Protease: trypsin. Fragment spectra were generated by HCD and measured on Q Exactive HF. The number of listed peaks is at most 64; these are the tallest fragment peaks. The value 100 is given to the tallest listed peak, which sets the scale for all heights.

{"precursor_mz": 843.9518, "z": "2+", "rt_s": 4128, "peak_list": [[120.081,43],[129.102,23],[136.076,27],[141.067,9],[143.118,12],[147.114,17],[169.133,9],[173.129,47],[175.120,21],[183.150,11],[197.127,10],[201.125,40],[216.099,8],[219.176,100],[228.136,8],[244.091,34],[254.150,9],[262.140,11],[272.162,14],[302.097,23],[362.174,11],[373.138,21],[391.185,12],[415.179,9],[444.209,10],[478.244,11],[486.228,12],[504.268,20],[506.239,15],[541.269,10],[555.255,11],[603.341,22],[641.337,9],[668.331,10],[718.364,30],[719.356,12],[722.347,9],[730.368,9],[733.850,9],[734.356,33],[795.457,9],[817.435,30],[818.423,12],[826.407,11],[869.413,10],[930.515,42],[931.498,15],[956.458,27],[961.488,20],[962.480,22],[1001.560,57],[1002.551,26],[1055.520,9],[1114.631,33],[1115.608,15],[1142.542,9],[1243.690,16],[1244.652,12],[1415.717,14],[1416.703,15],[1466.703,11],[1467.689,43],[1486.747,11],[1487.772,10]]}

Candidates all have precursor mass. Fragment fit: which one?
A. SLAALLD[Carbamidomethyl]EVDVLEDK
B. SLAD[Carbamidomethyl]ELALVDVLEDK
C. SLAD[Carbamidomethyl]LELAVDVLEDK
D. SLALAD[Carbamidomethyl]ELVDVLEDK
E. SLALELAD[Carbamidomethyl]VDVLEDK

Candidate B. The matched b and y ions number 11 for A, 16 for B, 14 for C, 12 for D and 11 for E.

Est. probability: 0.90
Fragment assignments:
1001.560 → y9
173.129 → a2
930.515 → y8
201.125 → b2
1114.631 → y10
718.364 → y6
817.435 → y7
129.102 → y1-H2O
603.341 → y5
373.138 → int(AD[Carbamidomethyl]E)
504.268 → y4
147.114 → y1
1243.690 → y11
272.162 → b3
1415.717 → y12
391.185 → y3
1486.747 → y13
262.140 → y2
444.209 → b4
668.331 → b6-H2O
254.150 → b3-H2O